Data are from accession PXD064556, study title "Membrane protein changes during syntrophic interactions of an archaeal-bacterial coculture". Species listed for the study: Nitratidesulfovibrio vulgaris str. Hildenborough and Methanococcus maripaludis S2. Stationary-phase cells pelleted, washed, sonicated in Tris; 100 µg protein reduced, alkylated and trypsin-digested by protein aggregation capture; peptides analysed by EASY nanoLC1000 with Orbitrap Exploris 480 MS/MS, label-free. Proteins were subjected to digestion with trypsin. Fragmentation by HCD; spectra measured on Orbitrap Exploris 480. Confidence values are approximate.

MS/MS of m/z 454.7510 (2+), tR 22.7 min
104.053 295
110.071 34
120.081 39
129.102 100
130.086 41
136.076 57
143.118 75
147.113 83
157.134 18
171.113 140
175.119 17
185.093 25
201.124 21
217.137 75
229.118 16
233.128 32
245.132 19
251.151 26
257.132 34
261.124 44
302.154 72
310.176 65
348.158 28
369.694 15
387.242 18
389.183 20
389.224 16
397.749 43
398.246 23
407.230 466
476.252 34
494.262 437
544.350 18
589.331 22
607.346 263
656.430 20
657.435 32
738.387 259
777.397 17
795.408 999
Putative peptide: LGMISPYK, 0.99
Theoretical neutral mass: 907.4837 Da; Protein: Peroxiredoxin (MMP1174, Q6LY19); Protein's organism: Methanococcus maripaludis; Observed mass: 907.487 Da; Order not fixed by the main ion series: none
What each peak is:
ion	m/z
immonium M	104.053
y1-H2O	129.102
y1-NH3	130.086
immonium Y	136.076
a2	143.118
y1	147.113
b2	171.113
int(SP)	185.093
int(IS)	201.124
int(MI-CO)	217.137
int(PY-CO)	233.128
int(MI)	245.132
int(PY)	261.124
b3	302.154
y2	310.176
int(SPY)	348.158
y6++	369.694
int(GMIS)	389.183
y3	407.230
y4-H2O	476.252
y4	494.262
y5-H2O	589.331
y5	607.346
y6	738.387
y7-H2O	777.397
y7	795.408